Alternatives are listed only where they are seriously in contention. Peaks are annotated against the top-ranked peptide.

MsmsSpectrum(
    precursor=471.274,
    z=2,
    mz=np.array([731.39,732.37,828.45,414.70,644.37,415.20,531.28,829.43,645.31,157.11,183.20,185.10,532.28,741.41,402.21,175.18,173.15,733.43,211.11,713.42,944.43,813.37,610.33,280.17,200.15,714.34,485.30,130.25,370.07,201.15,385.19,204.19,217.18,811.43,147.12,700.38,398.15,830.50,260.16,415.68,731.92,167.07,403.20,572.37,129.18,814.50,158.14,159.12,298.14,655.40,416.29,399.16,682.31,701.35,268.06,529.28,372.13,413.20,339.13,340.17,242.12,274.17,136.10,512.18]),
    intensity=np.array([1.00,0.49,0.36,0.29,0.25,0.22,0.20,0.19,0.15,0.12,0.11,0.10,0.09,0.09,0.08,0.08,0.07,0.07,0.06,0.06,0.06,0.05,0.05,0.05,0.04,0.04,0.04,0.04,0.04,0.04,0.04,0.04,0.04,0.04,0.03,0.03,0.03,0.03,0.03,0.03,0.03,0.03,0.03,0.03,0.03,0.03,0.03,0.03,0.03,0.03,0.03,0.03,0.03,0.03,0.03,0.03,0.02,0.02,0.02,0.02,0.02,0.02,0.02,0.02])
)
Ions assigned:
175.18 → y1 +R
274.17 → y2 +V
402.21 → y3 +Q
531.28 → y4 +E
644.37 → y5 +L
731.39 → y6 +S
828.45 → y7 +P
414.70 → y7 2+
211.11 → b2 +IP
298.14 → b3 +S
157.11 → y1-H2O
385.19 → y3-NH3
713.42 → y6-H2O
811.43 → y7-NH3
280.17 → b3-H2O
183.20 → a2
403.20 → y3 iso1
532.28 → y4 iso1
829.43 → y7 iso1
Peptide: IPSLEQVR
Chance of being right: 99%
Modifications: none
Calculated monoisotopic mass: 940.5342 Da
Matched intensity: 56%
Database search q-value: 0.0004
From protein: Carbamoyl phosphate synthase large chain (carB, Q110M4)
Position in protein: 417-424
Stretches of unproven order: none

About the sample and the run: This sample is of Trichodesmium erythraeum IMS101 origin. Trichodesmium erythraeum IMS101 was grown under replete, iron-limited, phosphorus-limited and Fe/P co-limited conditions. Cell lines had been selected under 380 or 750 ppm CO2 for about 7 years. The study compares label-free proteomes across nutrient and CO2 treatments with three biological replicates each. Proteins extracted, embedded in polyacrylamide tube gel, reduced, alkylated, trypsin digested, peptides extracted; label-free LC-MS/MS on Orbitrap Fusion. Recorded for this sample: strain: IMS101. Enzyme used for proteolysis: trypsin. Source instrument: Orbitrap Fusion. Fragments were measured at unit resolution, so match them within 0.5 m/z.